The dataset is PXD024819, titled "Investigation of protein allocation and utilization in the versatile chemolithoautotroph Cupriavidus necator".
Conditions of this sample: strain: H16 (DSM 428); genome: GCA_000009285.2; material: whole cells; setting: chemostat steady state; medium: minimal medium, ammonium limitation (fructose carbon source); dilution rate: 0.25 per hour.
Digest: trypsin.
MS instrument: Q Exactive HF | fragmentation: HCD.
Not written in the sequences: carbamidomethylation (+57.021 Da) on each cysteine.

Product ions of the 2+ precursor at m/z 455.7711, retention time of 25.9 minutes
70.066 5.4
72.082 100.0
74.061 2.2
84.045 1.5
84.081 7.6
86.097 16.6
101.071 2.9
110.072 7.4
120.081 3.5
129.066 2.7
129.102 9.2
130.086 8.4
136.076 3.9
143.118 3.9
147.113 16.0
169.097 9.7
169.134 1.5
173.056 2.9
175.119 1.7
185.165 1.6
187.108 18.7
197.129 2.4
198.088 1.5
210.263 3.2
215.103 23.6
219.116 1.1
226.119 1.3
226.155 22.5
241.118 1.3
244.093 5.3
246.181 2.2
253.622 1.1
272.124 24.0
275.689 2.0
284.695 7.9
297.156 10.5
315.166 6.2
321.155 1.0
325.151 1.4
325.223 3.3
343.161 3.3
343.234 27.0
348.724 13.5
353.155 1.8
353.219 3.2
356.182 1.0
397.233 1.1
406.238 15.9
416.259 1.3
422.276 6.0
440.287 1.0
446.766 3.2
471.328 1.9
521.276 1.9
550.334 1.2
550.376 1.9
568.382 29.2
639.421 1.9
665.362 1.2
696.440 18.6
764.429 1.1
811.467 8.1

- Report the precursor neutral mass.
  Subtract 1.00728 from the m/z and multiply the result by 2: 909.528 Da.

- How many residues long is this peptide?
  The peptide is 9 residues long.

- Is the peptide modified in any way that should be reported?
  None.

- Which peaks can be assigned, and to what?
  147.113 (y1 +K) | 246.181 (y2 +V) | 343.234 (y3 +P) | 471.328 (y4 +K) | 568.382 (y5 +P) | 284.695 (y5²⁺) | 639.421 (y6 +A) | 696.440 (y7 +G) | 348.724 (y7²⁺) | 811.467 (y8 +D) | 406.238 (y8²⁺) | 215.103 (b2 +VD) | 272.124 (b3 +G) | 343.161 (b4 +A) | 665.362 (b7 +PKP) | 764.429 (b8 +V) | 129.102 (y1-H2O) | 130.086 (y1-NH3) | 325.223 (y3-H2O) | 397.233 (y8-H2O²⁺) | 325.151 (b4-H2O) | 187.108 (a2) | 315.166 (a4) | 446.766 (parent-H2O²⁺) | 101.071 (GA-CO internal) | 129.066 (GA internal) | 169.097 (AP internal) | 169.134 (PV-CO internal) | 173.056 (DG internal) | 197.129 (PV internal) | 226.119 (GAP internal) | 226.155 (PK internal) | 244.093 (DGA internal) | 422.276 (PKPV internal) | 70.066 (immonium P) | 72.082 (immonium V) | 84.081 (immonium K-NH3)

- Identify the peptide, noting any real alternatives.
  VDGAPKPVK
Certainty: very high
Close rivals: n/a

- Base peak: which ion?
  That's immonium V at m/z 72.082, in other words the immonium ion of valine.